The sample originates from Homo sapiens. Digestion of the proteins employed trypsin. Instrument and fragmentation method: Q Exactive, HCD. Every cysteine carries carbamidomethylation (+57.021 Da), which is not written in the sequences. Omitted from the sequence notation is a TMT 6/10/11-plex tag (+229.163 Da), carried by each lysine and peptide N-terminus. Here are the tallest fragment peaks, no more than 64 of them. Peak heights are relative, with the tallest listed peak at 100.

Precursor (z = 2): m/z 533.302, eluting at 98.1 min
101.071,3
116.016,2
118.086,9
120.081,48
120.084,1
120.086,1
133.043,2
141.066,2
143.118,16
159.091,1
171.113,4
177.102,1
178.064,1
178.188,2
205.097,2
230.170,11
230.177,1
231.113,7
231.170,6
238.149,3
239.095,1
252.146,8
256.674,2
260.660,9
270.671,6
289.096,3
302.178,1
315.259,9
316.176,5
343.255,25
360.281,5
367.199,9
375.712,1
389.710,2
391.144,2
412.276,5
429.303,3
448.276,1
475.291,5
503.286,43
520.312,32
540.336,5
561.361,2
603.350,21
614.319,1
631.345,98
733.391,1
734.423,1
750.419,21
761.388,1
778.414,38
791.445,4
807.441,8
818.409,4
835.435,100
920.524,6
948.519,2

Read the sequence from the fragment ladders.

The precursor at m/z 533.302, charge 2+, has a neutral mass of 1064.589 Da.

In the b series, reading runs from the N-terminus and begins at a proton (1.007):
b1 343.255: +342.248 = L/I with the terminal +229.16
b2 503.286: +160.031 = C(+57.02)
b3 631.345: +128.059 = Q
b4 778.414: +147.069 = F
b5 835.435: +57.021 = G
b6 948.519: +113.084 = L/I
Remaining mass between the last b ion and MH+ - H2O: 99.07 = V

The matched sequence, ICQFGIV, has a theoretical mass of 1064.589 Da. The masses do not tell L from I, so that choice is not read from the ladders.

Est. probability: 0.99
Peak assignments:
Q immonium 101.071
y1 118.086
F immonium 120.081
C(cam) immonium 133.043
int GI-CO 143.118
int GI 171.113
int FG-CO 177.102
int FG 205.097
intact tag 230.170
y2 231.170
int CQ 289.096
a1 315.259
b1 343.255
a2 475.291
b2 503.286
a3 603.350
b3-NH3 614.319
b3 631.345
a4 750.419
b4-NH3 761.388
b4 778.414
a5 807.441
b5-NH3 818.409
b5 835.435
a6 920.524
b6 948.519